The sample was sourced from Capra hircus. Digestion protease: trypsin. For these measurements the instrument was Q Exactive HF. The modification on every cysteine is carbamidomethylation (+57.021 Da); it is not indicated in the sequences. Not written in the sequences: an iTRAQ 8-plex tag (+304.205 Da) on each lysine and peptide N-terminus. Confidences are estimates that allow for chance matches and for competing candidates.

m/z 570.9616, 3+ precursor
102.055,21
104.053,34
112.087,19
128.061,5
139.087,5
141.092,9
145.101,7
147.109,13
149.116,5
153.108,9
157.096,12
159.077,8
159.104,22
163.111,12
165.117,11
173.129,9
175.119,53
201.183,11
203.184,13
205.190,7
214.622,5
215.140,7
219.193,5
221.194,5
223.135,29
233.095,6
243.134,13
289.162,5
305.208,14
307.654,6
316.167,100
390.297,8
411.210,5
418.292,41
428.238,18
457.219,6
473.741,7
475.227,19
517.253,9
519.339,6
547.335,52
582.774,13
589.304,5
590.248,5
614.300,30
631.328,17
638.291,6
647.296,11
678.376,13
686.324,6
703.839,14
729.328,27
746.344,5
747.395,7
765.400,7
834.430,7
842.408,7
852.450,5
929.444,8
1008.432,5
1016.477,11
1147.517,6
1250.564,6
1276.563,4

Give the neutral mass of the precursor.
Using (m/z − 1.00728) × 3, the mass is 1709.863 Da.

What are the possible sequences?
IEMSSLDGENRR
Assignment confidence: 0.99

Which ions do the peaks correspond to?
102.055  immonium E
104.053  immonium M
112.087  immonium R-NH3
175.119  y1
214.622  y3-NH3 2+
223.135  y3 2+
307.654  y5-NH3 2+
316.167  y5 2+
390.297  a1
418.292  b1
428.238  y3-NH3
473.741  y8 2+
517.253  y9 2+
519.339  a2
547.335  b2
582.774  y10 2+
614.300  y5-NH3
631.328  y5
638.291  y11-H2O 2+
647.296  y11 2+
678.376  b3
729.328  y6-NH3
746.344  y6
747.395  b4-H2O
765.400  b4
834.430  b5-H2O
842.408  y7-NH3
852.450  b5
929.444  y8-NH3
1016.477  y9-NH3
1147.517  y10-NH3
1276.563  y11-NH3

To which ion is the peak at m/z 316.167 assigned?
That peak, m/z 316.167, is y5 2+: the last 5 residues (GENRR), charge 2+.

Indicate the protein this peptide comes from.
Nidogen-2 (A0A8C2NTB4), residues 1284 to 1295; it is shared, with other genes numbering 8.

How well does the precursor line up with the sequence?
Expected m/z 570.9631; deviation -2.5 ppm.